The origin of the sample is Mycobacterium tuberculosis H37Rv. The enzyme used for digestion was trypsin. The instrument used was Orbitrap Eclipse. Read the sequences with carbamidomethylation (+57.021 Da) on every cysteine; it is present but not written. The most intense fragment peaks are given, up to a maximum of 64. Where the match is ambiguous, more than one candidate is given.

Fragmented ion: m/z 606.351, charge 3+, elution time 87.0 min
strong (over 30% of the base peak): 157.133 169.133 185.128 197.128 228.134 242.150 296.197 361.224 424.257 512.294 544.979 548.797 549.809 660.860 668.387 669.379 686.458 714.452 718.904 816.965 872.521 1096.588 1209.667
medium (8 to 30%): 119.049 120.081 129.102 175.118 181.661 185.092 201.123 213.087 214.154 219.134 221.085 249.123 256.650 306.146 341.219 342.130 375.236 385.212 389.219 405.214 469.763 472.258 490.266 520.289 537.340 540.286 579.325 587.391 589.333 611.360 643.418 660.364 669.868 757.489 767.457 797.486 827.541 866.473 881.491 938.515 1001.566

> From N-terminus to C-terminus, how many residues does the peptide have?
A total of 18 residues.

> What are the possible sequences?
AIPVVQLGTGNVGVHSLR
Certainty: secure, 99%
Also possible: none in contention

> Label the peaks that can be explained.
  157.133 a2
  169.133 PV-CO internal
  175.118 y1
  185.128 b2
  197.128 PV internal
  201.123 SL internal
  214.154 QL-CO internal
  228.134 VQ internal
  242.150 QL internal
  256.650 y4²⁺
  296.197 PVV internal
  341.219 VQL internal
  375.236 y3
  424.257 PVVQ internal
  469.763 y9²⁺
  512.294 y4
  520.289 y10²⁺
  537.340 PVVQL internal
  540.286 y11-NH3²⁺
  544.979 y16³⁺
  548.797 y11²⁺
  611.360 y5
  660.364 y13-H2O²⁺
  660.860 y13-NH3²⁺
  668.387 y6
  669.379 y13²⁺
  718.904 y14²⁺
  767.457 y7
  816.965 y16²⁺
  881.491 y8
  938.515 y9
  1096.588 y11
  1209.667 y12